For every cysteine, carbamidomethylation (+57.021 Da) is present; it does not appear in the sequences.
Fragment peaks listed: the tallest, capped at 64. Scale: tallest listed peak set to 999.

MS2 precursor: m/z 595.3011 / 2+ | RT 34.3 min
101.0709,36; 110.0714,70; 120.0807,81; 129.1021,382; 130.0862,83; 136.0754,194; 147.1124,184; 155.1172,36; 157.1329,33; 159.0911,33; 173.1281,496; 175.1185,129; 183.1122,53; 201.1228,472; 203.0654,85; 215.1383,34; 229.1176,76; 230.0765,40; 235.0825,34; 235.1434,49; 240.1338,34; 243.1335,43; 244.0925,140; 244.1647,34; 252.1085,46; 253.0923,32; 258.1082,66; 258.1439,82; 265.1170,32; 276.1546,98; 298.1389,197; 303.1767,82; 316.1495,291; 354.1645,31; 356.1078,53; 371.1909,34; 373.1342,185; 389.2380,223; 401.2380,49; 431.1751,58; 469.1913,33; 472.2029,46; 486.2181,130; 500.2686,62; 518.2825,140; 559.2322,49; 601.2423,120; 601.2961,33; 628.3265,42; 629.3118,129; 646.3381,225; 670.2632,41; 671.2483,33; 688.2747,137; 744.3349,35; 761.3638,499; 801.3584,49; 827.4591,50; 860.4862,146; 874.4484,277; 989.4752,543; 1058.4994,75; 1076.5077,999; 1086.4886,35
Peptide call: ISDIDQELEK
Confidence in the match: near certain
Close rivals: none in contention
PTMs: none | Calculated monoisotopic mass: 1188.5874 Da | Precursor mass error: +0.2 ppm | Matched intensity: 79% | Cleavages seen: 9 of 9 | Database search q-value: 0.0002 | Protein: Tropomyosin-2-like (LOC116287308, A0A6P8H2K8) | Order not fixed by the main ion series: none
Peak annotations:
- 101.0709: imm Q
- 129.1021: y_1-H2O
- 130.0862: y_1-NH3
- 147.1124: y_1
- 173.1281: a_2
- 183.1122: b_2-H2O
- 201.1228: b_2
- 203.0654: SD internal
- 215.1383: EL-CO internal
- 229.1176: DI internal
- 243.1335: EL internal
- 244.0925: DQ internal
- 258.1082: QE internal
- 258.1439: y_2-H2O
- 276.1546: y_2
- 298.1389: b_3-H2O
- 316.1495: b_3
- 371.1909: QEL internal
- 373.1342: DQE internal
- 389.2380: y_3
- 431.1751: SDID internal
- 472.2029: DIDQ internal
- 486.2181: IDQE internal
- 500.2686: y_4-H2O
- 518.2825: y_4
- 628.3265: y_5-H2O
- 629.3118: y_5-NH3
- 646.3381: y_5
- 744.3349: y_6-NH3
- 761.3638: y_6
- 801.3584: b_7
- 874.4484: y_7
- 989.4752: y_8
- 1058.4994: y_9-H2O
- 1076.5077: y_9

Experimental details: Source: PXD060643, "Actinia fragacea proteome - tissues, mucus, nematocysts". The sample originates from Actinia fragacea. Recorded for this sample: material: nematocysts; extract: SDT buffer protein extract, trypsin digest. Proteins were proteolysed with trypsin. Acquisition was done on Q Exactive HF.